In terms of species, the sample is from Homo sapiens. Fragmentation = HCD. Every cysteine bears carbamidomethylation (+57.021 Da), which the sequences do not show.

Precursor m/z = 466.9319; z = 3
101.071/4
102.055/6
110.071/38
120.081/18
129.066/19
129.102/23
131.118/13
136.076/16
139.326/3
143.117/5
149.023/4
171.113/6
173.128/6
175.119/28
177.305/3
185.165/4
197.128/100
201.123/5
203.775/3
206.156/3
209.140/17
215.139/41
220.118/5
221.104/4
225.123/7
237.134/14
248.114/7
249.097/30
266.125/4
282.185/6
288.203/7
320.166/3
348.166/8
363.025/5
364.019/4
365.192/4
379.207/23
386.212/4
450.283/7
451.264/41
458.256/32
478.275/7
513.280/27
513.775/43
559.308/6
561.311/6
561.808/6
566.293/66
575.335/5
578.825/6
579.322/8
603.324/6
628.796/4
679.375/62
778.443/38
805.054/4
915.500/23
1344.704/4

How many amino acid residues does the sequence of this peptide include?
The peptide has 11 residues.

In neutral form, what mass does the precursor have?
1397.774 Da, obtained as 3 × (m/z − 1.00728).

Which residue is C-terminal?
R (arginine).

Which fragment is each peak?
y1: 175.119
y2: 288.203
y3: 451.264
y4: 566.293
y5: 679.375
y6: 778.443
y7: 915.500
y7^2: 458.256
y9^2: 578.825
y8-H2O^2: 513.280
y8-NH3^2: 513.775
b2-H2O: 225.123
b5-H2O: 603.324
a1: 102.055
a2: 215.139
internal HV-CO: 209.140
internal HV: 237.134
internal QH: 266.125
internal QHV: 365.192
internal LQH: 379.207
internal LQHV: 478.275
immonium Q: 101.071
immonium H: 110.071
immonium Y: 136.076
y9^2 13C: 579.322

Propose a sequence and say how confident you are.
- EILQHVIDYIR, 0.90

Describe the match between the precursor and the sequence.
Expected m/z 466.9295; deviation +5.1 ppm.